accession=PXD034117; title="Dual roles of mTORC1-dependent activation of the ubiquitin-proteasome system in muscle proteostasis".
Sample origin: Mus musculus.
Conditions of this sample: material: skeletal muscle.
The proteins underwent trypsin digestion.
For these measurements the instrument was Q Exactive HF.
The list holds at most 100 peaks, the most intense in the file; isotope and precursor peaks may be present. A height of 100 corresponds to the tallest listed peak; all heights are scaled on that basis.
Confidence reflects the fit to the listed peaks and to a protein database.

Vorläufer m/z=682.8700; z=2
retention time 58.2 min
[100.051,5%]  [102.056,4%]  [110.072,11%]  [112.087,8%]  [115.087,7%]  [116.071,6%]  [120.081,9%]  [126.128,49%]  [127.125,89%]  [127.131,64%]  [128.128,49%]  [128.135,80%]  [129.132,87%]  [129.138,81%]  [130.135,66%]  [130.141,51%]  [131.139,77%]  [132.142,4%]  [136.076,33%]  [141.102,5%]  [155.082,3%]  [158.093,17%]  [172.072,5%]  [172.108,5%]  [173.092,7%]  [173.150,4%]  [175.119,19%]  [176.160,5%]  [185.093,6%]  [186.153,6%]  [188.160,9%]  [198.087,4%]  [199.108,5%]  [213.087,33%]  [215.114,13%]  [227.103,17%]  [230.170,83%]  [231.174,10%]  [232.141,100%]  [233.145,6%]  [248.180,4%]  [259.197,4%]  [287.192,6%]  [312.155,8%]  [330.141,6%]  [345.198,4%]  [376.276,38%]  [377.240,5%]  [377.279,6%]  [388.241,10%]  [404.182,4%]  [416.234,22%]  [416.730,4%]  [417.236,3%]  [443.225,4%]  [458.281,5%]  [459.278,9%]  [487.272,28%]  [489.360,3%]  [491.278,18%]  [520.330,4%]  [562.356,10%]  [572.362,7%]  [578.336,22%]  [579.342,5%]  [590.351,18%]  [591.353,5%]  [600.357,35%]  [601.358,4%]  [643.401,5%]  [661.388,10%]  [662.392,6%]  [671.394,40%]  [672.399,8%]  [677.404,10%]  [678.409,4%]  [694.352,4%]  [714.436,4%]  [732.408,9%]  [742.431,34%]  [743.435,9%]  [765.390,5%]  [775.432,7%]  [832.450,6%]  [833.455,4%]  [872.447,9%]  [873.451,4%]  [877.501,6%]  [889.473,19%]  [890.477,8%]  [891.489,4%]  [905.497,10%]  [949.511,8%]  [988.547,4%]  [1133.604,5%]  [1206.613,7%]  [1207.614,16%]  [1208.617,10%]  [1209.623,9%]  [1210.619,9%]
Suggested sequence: [TMT6plex]-GEALAAYLDGR
Estimated confidence: very likely
Mods: a TMT 6/10/11-plex tag on the N-terminus
Mass error: -3.2 ppm
Cleavages seen: 9 of 10
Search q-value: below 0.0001
Protein: Ras-interacting protein 1 (Rasip1, Q3U0S6)
Protein positions: 525-535
Observed mass: 1363.725 Da
Peak identities:
102.056 Imm-E
112.087 Imm-R-NH3
126.128 reporter ion
127.125 reporter ion
127.131 reporter ion
128.128 reporter ion
128.135 reporter ion
129.132 reporter ion
129.138 reporter ion
130.135 reporter ion
130.141 reporter ion
131.139 reporter ion
132.142 reporter ion isotope
136.076 Imm-Y
158.093 y1-NH3
175.119 y1
215.114 y2-NH3
230.170 cleaved tag
231.174 cleaved tag isotope
232.141 y2
233.145 y2 isotope
259.197 a1
287.192 b1
330.141 y3-NH3
388.241 a2
416.234 b2
417.236 b2 isotope
443.225 y4-NH3
459.278 a3
487.272 b3
572.362 a4
600.357 b4
601.358 b4 isotope
643.401 a5
671.394 b5
672.399 b5 isotope
694.352 y6
714.436 a6
742.431 b6
743.435 b6 isotope
765.390 y7
877.501 a7
905.497 b7
949.511 y9
1133.604 b9